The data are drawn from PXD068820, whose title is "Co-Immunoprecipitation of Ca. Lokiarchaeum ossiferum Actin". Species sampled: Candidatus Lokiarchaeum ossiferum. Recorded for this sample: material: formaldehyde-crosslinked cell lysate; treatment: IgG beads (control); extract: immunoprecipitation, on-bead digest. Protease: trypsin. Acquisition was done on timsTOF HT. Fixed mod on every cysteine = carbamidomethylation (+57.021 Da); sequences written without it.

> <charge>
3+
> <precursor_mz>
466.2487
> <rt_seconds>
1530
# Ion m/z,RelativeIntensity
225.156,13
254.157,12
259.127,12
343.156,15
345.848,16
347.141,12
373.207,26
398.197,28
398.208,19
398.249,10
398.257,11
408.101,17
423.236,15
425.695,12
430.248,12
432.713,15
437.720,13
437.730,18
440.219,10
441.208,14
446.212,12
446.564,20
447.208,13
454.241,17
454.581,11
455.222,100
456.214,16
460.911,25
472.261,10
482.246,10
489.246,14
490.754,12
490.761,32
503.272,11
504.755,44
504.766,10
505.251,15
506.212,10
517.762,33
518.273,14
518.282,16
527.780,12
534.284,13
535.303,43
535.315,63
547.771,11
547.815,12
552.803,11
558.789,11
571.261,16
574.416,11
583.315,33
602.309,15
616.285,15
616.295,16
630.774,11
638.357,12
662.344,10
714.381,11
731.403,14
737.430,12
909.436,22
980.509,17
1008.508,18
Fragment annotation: 731.403 = y6; 398.249 = b3 +RIQ; 535.315 = b4 +H; 398.197 = b6^2 +ME; 909.436 = b7 +N; 455.222 = b7^2; 1008.508 = b8 +V; 504.755 = b8^2; 259.127 = y2-NH3; 714.381 = y6-NH3; 518.282 = b4-NH3; 446.212 = b7-H2O^2; 980.509 = a8
Call: RIQHMENVLKE
How sure: firm
Formula: C59H101N19O18S
Precursor error: -3.6 ppm
Matched intensity: 32%
Backbone bonds with an ion: 6 of 10
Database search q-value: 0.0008
Protein: Phosphoribosylamine--glycine ligase (purD, A0ABY6HXU8)
Taxon: Candidatus Lokiarchaeum
Residues the ladder does not order: R1-Q3, L9-E11